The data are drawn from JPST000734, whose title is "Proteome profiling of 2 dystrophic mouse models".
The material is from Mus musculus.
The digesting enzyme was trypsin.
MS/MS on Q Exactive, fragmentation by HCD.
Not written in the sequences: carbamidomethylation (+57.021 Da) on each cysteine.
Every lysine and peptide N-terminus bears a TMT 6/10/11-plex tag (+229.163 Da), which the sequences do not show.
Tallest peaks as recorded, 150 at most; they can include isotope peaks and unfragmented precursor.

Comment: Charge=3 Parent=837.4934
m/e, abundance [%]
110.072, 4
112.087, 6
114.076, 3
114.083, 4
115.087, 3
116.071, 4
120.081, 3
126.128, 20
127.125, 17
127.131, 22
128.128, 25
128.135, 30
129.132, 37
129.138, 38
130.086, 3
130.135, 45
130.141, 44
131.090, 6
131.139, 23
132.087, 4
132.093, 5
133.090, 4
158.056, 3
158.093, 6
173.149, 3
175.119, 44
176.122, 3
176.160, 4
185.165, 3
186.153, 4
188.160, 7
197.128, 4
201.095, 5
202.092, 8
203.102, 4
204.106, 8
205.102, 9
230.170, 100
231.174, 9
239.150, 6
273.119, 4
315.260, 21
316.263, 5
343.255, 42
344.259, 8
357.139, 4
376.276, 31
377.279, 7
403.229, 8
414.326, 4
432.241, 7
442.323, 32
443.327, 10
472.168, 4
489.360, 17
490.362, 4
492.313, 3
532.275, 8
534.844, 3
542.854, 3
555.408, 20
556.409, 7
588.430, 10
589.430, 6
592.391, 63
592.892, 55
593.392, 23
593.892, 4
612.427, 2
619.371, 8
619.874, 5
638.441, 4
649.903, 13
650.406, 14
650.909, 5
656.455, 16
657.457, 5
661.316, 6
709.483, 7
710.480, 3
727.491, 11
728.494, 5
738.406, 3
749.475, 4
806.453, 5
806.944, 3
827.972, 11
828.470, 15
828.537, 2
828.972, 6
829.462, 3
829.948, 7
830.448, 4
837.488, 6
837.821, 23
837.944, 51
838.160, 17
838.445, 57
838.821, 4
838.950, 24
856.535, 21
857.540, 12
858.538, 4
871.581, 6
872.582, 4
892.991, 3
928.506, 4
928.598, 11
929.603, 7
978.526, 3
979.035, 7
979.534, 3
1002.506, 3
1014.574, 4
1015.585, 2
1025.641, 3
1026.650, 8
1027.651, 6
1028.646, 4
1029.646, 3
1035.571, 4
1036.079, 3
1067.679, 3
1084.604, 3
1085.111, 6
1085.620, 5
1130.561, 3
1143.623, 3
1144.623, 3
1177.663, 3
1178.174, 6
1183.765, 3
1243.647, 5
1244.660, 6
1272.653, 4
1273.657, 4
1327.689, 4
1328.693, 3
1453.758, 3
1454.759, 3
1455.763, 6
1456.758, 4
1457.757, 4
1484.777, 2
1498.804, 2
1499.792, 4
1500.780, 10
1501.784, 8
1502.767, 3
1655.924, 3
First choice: IVLTAEPSGDDVRGPSVVLK
Estimated probability: 99%
Mods: only the fixed ones | Error: +2.5 ppm | Matched intensity: 65% | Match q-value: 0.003 | Peptide ends: one end was not made by the enzyme | Order taken from the database: P7-D10, P15-V17
Matched peaks: 112.09 -> imm(R-NH3); 126.13 -> reporter ion; 127.13 -> reporter ion; 127.13 -> reporter ion; 128.13 -> reporter ion; 128.14 -> reporter ion; 129.13 -> reporter ion; 129.14 -> reporter ion; 130.14 -> reporter ion; 130.14 -> reporter ion; 131.14 -> reporter ion; 230.17 -> tag ion; 231.17 -> tag ion isotope; 315.26 -> a1; 316.26 -> a1 isotope; 343.26 -> b1; 344.26 -> b1 isotope; 357.14 -> int(PSGD); 376.28 -> y1; 377.28 -> y1 isotope; 414.33 -> a2; 442.32 -> b2; 443.33 -> b2 isotope; 472.17 -> int(PSGDD); 489.36 -> y2; 490.36 -> y2 isotope; 542.85 -> y8^2; 555.41 -> b3; 556.41 -> b3 isotope; 588.43 -> y3; 589.43 -> y3 isotope; 592.39 -> y9^2; 592.89 -> y9^2 isotope; 593.39 -> y9^2 2nd isotope; 593.89 -> y9^2 3rd isotope; 638.44 -> b4-H2O; 649.90 -> y10^2; 650.41 -> y10^2 isotope; 650.91 -> y10^2 2nd isotope; 656.46 -> b4; 657.46 -> b4 isotope; 709.48 -> b5-H2O; 710.48 -> b5-H2O isotope; 727.49 -> b5; 728.49 -> b5 isotope; 827.97 -> y14^2; 828.47 -> y14^2 isotope; 828.54 -> a6; 828.97 -> y14^2 2nd isotope; 837.49 -> precursor^3; 856.54 -> b6; 857.54 -> b6 isotope; 858.54 -> b6 2nd isotope; 871.58 -> y6; 872.58 -> y6 isotope; 928.60 -> y7; 929.60 -> y7 isotope; 978.53 -> y17^2; 979.04 -> y17^2 isotope; 979.53 -> y17^2 2nd isotope; 1067.68 -> y8-NH3; 1084.60 -> y19^2; 1085.11 -> y19^2 isotope; 1085.62 -> y19^2 2nd isotope; 1183.77 -> y9; 1327.69 -> b11; 1328.69 -> b11 isotope